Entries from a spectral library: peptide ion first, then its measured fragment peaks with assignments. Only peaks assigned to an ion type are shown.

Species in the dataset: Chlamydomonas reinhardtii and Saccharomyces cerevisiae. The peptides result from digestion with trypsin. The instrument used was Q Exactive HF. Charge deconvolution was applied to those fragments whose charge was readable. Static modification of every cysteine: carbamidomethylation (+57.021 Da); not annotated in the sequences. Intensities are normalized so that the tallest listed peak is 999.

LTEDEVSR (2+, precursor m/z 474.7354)
72.081	897	V immonium
74.060	65	T immonium
84.045	59	E-H2O immonium
86.097	999	L/I immonium
102.055	117	E immonium
175.119	277	y1
187.144	241	a2
197.129	125	b2-H2O
215.139	114	b2
262.149	60	y2
490.261	108	y4
605.288	115	y5
734.331	205	y6
835.379	108	y7
Probability: 0.99

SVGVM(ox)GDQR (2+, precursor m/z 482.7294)
72.082	259	V immonium
84.045	19	Q-NH3 immonium
129.102	336	internal VG-CO
157.097	96	internal VG
159.113	999	a2
175.120	118	y1
187.108	272	b2
244.129	174	b3
286.151	21	y2-NH3
303.178	378	y2
304.133	25	internal GVM(ox)
475.227	149	y4
558.264	165	y5-CH4SO
622.260	324	y5
657.334	29	y6-CH4SO
714.353	293	y7-CH4SO
778.351	238	y7
Probability: 0.99

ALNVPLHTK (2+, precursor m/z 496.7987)
70.066	112	P immonium
72.081	384	V immonium
84.081	184	K-NH3 immonium
86.097	999	L/I immonium
87.056	238	N immonium
110.072	341	H immonium
129.102	290	y1-H2O
130.086	118	y1-NH3
147.113	226	y1
157.134	982	a2
185.129	457	b2
186.124	396	internal NV-CO
214.119	103	internal NV
228.135	153	internal LN
248.161	96	y2
299.172	519	b3
348.204	123	internal PLH
367.210	102	y3-H2O
385.219	244	y3
577.348	135	y5-H2O
595.356	878	y5
694.424	125	y6
808.466	226	y7
Probability: 0.99

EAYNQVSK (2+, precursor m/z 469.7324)
72.081	201	V immonium
84.045	93	E-H2O immonium
84.081	206	K-NH3 immonium
101.072	74	Q immonium
102.055	113	a1
129.102	467	y1-H2O
130.087	100	y1-NH3
136.076	999	Y immonium
147.113	214	y1
173.093	208	a2
183.077	125	b2-H2O
201.087	56	b2
234.145	294	y2
243.109	97	internal NQ
278.114	87	internal YN
333.214	129	y3
406.174	63	internal YNQ
444.248	63	y4-NH3
461.271	61	y4
558.292	86	y5-NH3
575.317	250	y5
588.239	59	b5-H2O
738.378	98	y6
Probability: 0.99

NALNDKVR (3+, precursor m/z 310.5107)
72.081	245	V immonium
84.081	186	K-NH3 immonium
86.097	775	L/I immonium
87.056	273	a1
158.093	175	a2
175.119	568	y1
259.158	113	y4^2
274.188	338	y2
402.284	207	y3
517.308	280	y4
614.327	337	y5-NH3
631.352	999	y5
744.436	378	y6
Probability: 0.99

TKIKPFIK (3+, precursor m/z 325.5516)
70.066	120	P immonium
74.061	316	y1^2
84.081	307	K-NH3 immonium
86.097	535	L/I immonium
120.081	342	F immonium
129.102	999	y1-H2O
130.087	132	y1-NH3
147.113	221	y1
230.151	44	b2
242.186	44	y2-H2O
252.663	54	y4^2
260.197	84	y2
358.213	49	internal PFI
407.267	52	y3
504.318	237	y4
Probability: 0.99